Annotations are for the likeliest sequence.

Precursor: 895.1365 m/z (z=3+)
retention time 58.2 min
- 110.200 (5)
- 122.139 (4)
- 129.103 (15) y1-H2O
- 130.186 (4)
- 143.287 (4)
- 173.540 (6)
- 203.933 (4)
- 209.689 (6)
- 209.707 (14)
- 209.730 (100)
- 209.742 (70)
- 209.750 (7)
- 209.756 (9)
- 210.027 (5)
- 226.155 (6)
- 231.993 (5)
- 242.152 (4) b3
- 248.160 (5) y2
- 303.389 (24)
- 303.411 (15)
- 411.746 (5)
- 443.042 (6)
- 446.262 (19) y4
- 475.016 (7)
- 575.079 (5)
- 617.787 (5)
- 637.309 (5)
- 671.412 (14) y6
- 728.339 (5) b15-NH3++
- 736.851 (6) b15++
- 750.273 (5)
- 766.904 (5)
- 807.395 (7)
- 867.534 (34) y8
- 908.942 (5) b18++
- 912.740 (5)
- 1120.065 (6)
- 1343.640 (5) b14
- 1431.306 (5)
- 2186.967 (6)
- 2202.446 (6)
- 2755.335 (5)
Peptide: AGISQQAHEHAAAAEESKPVPKPTTK, 90%
Calculated monoisotopic mass: 2682.3725 Da
Explained intensity: 23%
Backbone bonds with an ion: 7 of 25
Species: Drosophila melanogaster
Neutral mass: 2682.388 Da

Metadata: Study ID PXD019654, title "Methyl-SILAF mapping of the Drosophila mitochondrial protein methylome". Taxonomy: Drosophila melanogaster. The proteins were cleaved with trypsin. Precursors were fragmented using HCD.